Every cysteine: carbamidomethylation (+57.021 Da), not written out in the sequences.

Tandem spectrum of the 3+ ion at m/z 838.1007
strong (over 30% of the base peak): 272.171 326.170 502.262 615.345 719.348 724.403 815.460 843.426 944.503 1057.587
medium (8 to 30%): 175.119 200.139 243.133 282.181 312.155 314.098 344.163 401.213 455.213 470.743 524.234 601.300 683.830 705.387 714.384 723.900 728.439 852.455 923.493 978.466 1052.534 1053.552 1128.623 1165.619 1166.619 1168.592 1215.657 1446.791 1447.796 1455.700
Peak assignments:
175.119 y1
272.171 y2
401.213 y3
502.262 y4
615.345 y5
815.460 y7
944.503 y8
1057.587 y9
1128.623 y10
1215.657 y11
344.163 b3
601.300 b6
714.384 b7
843.426 b8
1168.592 b11
1455.700 b14
243.133 internal LE
326.170 internal PLD
455.213 internal EPLD
Proposed peptides:
1. M(ox)PVSAVLEPLDESALESILTEPR (confident)
Elemental formula: C109H182N26O39S; Calculated monoisotopic mass: 2511.2778 Da; Mass error: +1.0 ppm; Explained intensity: 63%; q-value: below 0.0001; Precursor neutral mass: 2511.280 Da
Probably mixed in: NIPALLEAFGSSSVLR (2+), giving y7 705.387, y8 852.455, y9 923.493, y10 1052.534, y11 1165.619, y14 1446.791

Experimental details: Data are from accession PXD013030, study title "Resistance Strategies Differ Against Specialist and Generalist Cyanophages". Sample conditions: organism: Synechococcus; treatment: uninfected. Protein digestion was performed with trypsin. Instrument: Q Exactive; fragmentation: HCD.